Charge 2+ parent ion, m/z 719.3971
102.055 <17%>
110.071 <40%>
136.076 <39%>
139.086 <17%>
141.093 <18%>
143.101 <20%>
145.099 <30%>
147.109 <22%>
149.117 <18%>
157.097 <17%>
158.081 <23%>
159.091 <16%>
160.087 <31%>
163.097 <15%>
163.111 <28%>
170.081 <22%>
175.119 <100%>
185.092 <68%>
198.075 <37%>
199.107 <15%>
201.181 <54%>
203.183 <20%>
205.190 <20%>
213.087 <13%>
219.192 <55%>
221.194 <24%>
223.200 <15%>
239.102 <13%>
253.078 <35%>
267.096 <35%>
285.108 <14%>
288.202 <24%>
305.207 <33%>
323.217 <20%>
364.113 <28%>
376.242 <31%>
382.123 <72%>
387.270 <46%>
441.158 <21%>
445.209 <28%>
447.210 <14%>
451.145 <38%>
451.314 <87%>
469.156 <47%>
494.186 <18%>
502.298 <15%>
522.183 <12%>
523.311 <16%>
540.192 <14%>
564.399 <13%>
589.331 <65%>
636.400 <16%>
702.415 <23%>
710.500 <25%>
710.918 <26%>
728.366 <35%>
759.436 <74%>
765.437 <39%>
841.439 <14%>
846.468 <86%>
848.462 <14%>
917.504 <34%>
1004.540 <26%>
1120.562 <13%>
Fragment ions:
y1 +R 175.119
y3 +IV 387.270
y4 +D 502.298
y5 +S 589.331
y7 +IG 759.436
y8 +S 846.468
y9 +A 917.504
y10 +S 1004.540
immonium E 102.055
Leading candidate: [iTRAQ8plex]-ESASIGSDIVR, 95%
Formula: C53[13C]7H104N17[15N]O22; Mass error: +1.3 ppm; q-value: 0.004; Measured neutral mass: 1436.780 Da; Order not fixed by the main ion series: I5-G6, I9-V10

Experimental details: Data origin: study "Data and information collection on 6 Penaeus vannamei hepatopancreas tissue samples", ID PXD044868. The sample comes from Penaeus vannamei. Recorded for this sample: material: hepatopancreas; treatment: white spot syndrome virus infection; time: 12 h post infection. The digesting enzyme was trypsin. The mass spectrometer was Q Exactive HF.